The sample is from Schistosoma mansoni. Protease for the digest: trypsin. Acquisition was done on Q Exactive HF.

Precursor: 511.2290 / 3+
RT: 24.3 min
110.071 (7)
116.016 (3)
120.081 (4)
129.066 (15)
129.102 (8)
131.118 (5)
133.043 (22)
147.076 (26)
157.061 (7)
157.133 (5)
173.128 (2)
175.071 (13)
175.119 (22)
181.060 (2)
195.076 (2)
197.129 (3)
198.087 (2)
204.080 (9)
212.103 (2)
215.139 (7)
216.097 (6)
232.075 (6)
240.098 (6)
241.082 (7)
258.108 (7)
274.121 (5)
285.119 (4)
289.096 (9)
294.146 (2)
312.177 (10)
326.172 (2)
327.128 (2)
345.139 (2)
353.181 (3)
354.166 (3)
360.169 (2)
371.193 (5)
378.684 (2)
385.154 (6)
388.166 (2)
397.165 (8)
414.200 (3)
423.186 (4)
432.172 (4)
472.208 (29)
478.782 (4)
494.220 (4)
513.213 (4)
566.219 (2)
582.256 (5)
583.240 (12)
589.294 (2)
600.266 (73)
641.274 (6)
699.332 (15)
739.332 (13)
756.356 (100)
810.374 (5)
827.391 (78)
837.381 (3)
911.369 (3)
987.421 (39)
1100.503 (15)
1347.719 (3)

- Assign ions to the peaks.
  756.356	y(6)
827.391	y(7)
600.266	y(4)
987.421	y(8)
472.208	y(3)
147.076	a(2)
133.043	imm. C(cam)
175.119	y(1)
129.066	int(AG)
699.332	y(5)
1100.503	y(9)
175.071	b(2)
739.332	y(6)-NH3
583.240	y(4)-NH3
312.177	y(2)
204.080	int(C(cam)A-CO)
289.096	int(QC(cam))
157.061	b(2)-H2O
258.108	int(QE)
110.071	imm. H
240.098	int(QE-H2O)
216.097	int(SQ)
232.075	int(C(cam)A)
582.256	y(4)-H2O
371.193	int(QEL)
274.121	int(LC(cam))
432.172	b(4)
285.119	b(3)-H2O
494.220	y(8)^2
353.181	int(QEL-H2O)
414.200	y(7)^2
198.087	int(SQ-H2O)
378.684	y(6)^2
388.166	int(VQC(cam))
327.128	int(SQE-H2O)
345.139	int(SQE)

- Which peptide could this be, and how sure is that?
  * SSQELC(cam)AGVQC(cam)HR [almost certain, 99%]

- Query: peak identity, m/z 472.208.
  What appears at m/z 472.208 is y(3), namely the last 3 residues (CHR), charge 1+.

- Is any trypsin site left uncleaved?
  None were missed.